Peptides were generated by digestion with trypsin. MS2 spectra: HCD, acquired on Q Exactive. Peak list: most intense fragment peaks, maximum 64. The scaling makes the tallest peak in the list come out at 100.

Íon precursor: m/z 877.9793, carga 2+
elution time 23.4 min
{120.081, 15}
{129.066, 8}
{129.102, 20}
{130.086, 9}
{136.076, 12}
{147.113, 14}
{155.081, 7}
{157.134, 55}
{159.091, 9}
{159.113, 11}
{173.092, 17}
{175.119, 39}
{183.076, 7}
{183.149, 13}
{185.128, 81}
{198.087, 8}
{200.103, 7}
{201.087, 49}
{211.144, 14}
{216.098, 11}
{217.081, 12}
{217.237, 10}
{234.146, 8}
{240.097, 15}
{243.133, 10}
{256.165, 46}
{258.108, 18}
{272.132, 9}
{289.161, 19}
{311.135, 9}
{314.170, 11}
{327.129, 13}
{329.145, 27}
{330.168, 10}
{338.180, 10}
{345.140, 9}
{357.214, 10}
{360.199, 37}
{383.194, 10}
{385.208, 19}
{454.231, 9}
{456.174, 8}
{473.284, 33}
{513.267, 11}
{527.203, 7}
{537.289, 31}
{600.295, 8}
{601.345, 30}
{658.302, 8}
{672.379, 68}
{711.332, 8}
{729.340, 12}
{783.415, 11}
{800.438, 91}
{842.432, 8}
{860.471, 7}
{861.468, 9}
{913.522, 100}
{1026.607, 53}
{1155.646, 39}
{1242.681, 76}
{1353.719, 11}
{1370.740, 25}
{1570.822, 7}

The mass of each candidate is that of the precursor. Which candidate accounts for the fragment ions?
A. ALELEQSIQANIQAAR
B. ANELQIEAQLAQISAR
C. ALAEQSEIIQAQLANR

C: ALAEQSEIIQAQLANR. The matched b and y ions number 5 for A, 1 for B and 20 for C.

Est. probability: 0.99
Peak identities: 175.119: y(1); 289.161: y(2); 360.199: y(3); 473.284: y(4); 601.345: y(5); 672.379: y(6); 800.438: y(7); 913.522: y(8); 1026.607: y(9); 1155.646: y(10); 1242.681: y(11); 1370.740: y(12); 1570.822: y(14); 185.128: b(2); 256.165: b(3); 385.208: b(4); 513.267: b(5); 600.295: b(6); 729.340: b(7); 842.432: b(8); 783.415: y(7)-NH3; 1353.719: y(12)-NH3; 711.332: b(7)-H2O; 157.134: a(2); 357.214: a(4); 173.092: int. AE-CO; 183.076: int. AE-H2O; 198.087: int. QS-H2O; 200.103: int. QA; 201.087: int. AE; 216.098: int. QS; 217.081: int. SE; 240.097: int. EQ-H2O; 243.133: int. EI; 258.108: int. EQ; 311.135: int. AEQ-H2O; 314.170: int. LAE; 327.129: int. EQS-H2O; 329.145: int. AEQ; 330.168: int. SEI; 345.140: int. EQS